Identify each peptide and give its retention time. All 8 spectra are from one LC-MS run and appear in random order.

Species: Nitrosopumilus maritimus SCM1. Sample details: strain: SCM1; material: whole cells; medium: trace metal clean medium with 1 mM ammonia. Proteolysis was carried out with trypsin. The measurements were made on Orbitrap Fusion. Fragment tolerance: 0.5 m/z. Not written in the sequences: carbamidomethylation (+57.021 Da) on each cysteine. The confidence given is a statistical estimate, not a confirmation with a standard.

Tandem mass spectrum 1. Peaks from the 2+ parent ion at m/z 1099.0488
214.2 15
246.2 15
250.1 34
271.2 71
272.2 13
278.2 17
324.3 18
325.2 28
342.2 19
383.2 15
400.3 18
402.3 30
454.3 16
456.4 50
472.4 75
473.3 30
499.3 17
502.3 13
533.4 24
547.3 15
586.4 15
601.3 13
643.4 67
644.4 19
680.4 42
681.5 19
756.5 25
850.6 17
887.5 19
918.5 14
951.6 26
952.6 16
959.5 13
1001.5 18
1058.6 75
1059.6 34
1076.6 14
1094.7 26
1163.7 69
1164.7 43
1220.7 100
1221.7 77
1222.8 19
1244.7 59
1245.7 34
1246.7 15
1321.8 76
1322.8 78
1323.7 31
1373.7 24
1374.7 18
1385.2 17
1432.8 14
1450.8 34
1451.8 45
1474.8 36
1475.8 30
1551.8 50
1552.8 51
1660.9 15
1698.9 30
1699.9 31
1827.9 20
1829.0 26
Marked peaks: 246.2 y2 | 402.3 y4 | 533.4 y5 | 680.4 y6 | 850.6 y8 | 951.6 y9 | 1163.7 y11 | 1220.7 y12 | 1321.8 y13 | 1450.8 y14 | 1551.8 y15 | 1698.9 y16 | 1827.9 y17 | 214.2 b2 | 271.2 b3 | 499.3 b5 | 1432.8 y14-H2O | 959.5 b9-H2O | 342.2 a4 | 681.5 y6 13C | 952.6 y9 13C | 1164.7 y11 13C | 1221.7 y12 13C | 1322.8 y13 13C | 1552.8 y15 13C | 1699.9 y16 13C | 1829.0 y17 13C
Leading candidate: VNGVEFTETGPDTGIFMGVVK
Reliability: 99%
Elution time: 42.5 minutes

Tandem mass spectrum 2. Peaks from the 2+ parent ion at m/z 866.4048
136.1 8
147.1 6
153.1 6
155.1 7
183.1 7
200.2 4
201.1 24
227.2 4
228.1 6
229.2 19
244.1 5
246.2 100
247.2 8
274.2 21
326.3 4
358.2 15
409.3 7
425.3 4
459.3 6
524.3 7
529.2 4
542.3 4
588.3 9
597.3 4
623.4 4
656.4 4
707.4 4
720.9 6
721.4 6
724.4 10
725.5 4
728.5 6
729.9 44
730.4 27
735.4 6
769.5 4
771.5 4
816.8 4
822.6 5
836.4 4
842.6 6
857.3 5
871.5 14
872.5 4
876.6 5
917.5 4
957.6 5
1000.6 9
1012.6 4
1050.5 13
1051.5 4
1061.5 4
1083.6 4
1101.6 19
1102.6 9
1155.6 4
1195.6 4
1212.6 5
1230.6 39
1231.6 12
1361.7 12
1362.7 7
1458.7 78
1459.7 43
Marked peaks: 147.1 y1 | 409.3 y3 | 524.3 y4 | 623.4 y5 | 724.4 y6 | 871.5 y7 | 1000.6 y8 | 1101.6 y9 | 1230.6 y10 | 1361.7 y11 | 1458.7 y12 | 729.9 y12++ | 274.2 b2 | 228.1 y2-H2O | 229.2 y2-NH3 | 707.4 y6-NH3 | 1083.6 y9-H2O | 1212.6 y10-H2O | 246.2 y2 or a2 | 136.1 imm Y | 725.5 y6 13C | 872.5 y7 13C | 1102.6 y9 13C | 1231.6 y10 13C | 1362.7 y11 13C | 1459.7 y12 13C
Leading candidate: CIPMETEFTVDYVK
Reliability: 99%
Elution time: 35.7 minutes

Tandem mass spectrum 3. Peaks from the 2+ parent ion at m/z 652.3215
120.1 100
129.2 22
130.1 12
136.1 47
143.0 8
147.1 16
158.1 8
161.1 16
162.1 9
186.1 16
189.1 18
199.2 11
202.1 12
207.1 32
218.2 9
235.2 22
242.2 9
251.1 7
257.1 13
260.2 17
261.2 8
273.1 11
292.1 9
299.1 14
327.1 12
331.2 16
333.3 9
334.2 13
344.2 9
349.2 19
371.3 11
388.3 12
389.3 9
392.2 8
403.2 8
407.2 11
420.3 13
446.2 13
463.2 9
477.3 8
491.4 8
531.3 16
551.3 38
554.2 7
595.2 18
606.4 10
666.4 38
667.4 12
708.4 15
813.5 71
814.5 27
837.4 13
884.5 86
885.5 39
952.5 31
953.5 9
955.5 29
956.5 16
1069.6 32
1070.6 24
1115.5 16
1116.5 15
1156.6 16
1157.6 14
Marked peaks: 147.1 y1 | 260.2 y2 | 388.3 y3 | 551.3 y4 | 666.4 y5 | 813.5 y6 | 884.5 y7 | 955.5 y8 | 1069.6 y9 | 1156.6 y10 | 235.2 b2 | 349.2 b3 | 420.3 b4 | 491.4 b5 | 129.2 y1-H2O | 242.2 y2-H2O | 371.3 y3-NH3 | 331.2 b3-H2O | 403.2 b4-NH3 | 207.1 a2 | 392.2 a4 | 136.1 imm Y | 667.4 y5 13C | 814.5 y6 13C | 885.5 y7 13C | 956.5 y8 13C | 1070.6 y9 13C
Leading candidate: FSNAAFDYQLK
Reliability: 99%
Elution time: 26.4 minutes

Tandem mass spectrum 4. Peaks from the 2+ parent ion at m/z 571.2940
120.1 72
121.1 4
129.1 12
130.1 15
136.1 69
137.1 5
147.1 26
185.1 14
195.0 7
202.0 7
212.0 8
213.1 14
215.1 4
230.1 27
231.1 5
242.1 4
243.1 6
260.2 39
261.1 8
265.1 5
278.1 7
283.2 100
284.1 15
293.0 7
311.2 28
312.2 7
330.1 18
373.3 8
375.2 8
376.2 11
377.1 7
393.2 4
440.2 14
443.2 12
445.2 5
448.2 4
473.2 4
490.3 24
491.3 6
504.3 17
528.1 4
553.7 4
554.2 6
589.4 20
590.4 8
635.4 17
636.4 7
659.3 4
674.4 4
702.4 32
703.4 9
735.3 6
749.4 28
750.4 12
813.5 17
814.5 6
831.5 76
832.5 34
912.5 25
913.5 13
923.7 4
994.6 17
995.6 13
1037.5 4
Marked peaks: 147.1 y1 | 260.2 y2 | 375.2 y3 | 490.3 y4 | 589.4 y5 | 702.4 y6 | 831.5 y7 | 994.6 y8 | 311.2 b2 | 440.2 b3 | 129.1 y1-H2O | 130.1 y1-NH3 | 242.1 y2-H2O | 243.1 y2-NH3 | 473.2 y4-NH3 | 813.5 y7-H2O | 293.0 b2-H2O | 749.4 b6-H2O | 283.2 a2 | 136.1 imm Y | 491.3 y4 13C | 590.4 y5 13C | 703.4 y6 13C | 750.4 b6-H2O 13C | 832.5 y7 13C
Leading candidate: FYEIVDDIK
Reliability: 99%
Elution time: 29.2 minutes

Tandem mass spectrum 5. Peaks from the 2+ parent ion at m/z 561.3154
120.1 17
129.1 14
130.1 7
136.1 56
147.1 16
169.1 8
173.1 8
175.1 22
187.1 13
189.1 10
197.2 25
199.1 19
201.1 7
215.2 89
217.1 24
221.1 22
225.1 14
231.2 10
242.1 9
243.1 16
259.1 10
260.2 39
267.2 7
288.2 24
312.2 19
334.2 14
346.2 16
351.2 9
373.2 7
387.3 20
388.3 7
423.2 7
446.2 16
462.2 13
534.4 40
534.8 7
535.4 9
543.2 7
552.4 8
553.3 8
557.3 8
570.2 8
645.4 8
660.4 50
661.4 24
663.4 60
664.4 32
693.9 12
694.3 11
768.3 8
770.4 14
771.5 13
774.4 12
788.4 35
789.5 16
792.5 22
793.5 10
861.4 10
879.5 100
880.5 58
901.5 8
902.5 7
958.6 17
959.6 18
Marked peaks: 147.1 y1 | 260.2 y2 | 446.2 y4 | 660.4 y6 | 788.4 y7 | 901.5 y8 | 958.6 y9 | 221.1 b2 | 334.2 b3 | 462.2 b4 | 129.1 y1-H2O | 242.1 y2-H2O | 770.4 y7-H2O | 552.4 precursor-H2O++ | 661.4 y6 13C | 789.5 y7 13C
Leading candidate: YGLQTIADIK
Reliability: 99%
Elution time: 28.4 minutes

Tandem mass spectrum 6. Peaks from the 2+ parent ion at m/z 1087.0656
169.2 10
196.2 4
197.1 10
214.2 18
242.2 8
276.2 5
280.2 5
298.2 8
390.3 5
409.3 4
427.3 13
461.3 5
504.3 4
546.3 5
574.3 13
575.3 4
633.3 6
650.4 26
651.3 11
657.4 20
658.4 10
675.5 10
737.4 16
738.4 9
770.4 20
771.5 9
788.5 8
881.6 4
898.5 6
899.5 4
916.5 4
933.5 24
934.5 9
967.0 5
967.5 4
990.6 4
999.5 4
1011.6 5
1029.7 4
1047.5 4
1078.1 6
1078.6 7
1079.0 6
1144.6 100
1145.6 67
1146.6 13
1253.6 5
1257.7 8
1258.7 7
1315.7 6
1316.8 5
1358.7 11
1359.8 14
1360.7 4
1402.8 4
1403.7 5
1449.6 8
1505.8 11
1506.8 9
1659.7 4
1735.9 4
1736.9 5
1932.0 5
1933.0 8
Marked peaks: 390.3 y4 | 737.4 y7 | 933.5 y9 | 1047.5 y10 | 1144.6 y11 | 1257.7 y12 | 1358.7 y13 | 1505.8 y14 | 1735.9 y16 | 1932.0 y18 | 242.2 b2 | 1029.7 b9 | 633.3 y6-NH3 | 898.5 b8-H2O | 1011.6 b9-H2O | 214.2 a2 | 650.4 y6 or b6-H2O | 1078.1 precursor-H2O++ | 738.4 y7 13C | 934.5 y9 13C | 1145.6 y11 13C | 1258.7 y12 13C | 1736.9 y16 13C
Leading candidate: QIPVTEFTIPNPVSPYGADK
Reliability: 99%
Elution time: 40.2 minutes

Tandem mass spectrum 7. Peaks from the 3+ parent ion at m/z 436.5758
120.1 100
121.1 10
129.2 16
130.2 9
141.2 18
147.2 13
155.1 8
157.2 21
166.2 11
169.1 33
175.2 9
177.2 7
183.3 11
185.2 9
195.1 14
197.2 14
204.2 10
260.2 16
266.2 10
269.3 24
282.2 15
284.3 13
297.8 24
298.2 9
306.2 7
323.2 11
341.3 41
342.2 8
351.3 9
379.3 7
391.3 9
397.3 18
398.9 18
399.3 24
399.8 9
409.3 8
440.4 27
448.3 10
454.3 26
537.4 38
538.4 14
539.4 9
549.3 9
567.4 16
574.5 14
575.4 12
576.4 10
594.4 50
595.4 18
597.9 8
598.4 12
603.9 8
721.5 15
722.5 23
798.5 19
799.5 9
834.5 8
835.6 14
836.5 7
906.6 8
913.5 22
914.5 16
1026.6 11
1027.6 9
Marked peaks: 147.2 y1 | 284.3 y2 | 341.3 y3 | 440.4 y4 | 537.4 y5 | 269.3 y5++ | 594.4 y6 | 297.8 y6++ | 798.5 y8 | 913.5 y9 | 1026.6 y10 | 597.9 y12++ | 282.2 b3 | 567.4 b6 | 129.2 y1-H2O | 266.2 y2-H2O | 323.2 y3-H2O | 183.3 a2 | 549.3 y11++ or b6-H2O | 120.1 imm F | 538.4 y5 13C | 595.4 y6 13C | 799.5 y8 13C | 914.5 y9 13C | 1027.6 y10 13C
Leading candidate: LPALDGFGPVGHK
Reliability: 99%
Elution time: 26.5 minutes

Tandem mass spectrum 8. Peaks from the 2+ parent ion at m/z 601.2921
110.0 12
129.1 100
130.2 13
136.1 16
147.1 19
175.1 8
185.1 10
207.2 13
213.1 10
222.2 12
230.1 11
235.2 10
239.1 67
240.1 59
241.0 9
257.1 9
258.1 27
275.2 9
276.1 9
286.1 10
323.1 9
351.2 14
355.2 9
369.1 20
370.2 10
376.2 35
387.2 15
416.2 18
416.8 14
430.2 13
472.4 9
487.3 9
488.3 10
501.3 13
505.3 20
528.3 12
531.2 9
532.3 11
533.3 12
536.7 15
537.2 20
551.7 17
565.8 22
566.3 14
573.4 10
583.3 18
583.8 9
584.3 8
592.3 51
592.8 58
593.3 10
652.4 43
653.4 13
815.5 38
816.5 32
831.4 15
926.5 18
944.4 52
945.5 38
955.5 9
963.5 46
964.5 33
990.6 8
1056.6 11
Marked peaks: 147.1 y1 | 275.2 y2 | 376.2 y3 | 505.3 y4 | 652.4 y5 | 815.5 y6 | 944.4 y7 | 258.1 b2 | 387.2 b3 | 129.1 y1-H2O | 257.1 y2-H2O | 488.3 y4-NH3 | 926.5 y7-H2O | 369.1 b3-H2O | 532.3 b4-H2O | 533.3 b4-NH3 | 230.1 a2 | 592.8 precursor-H2O++ | 136.1 imm Y | 653.4 y5 13C | 945.5 y7 13C
Leading candidate: EKEYFETQK
Reliability: 99%
Elution time: 6.9 minutes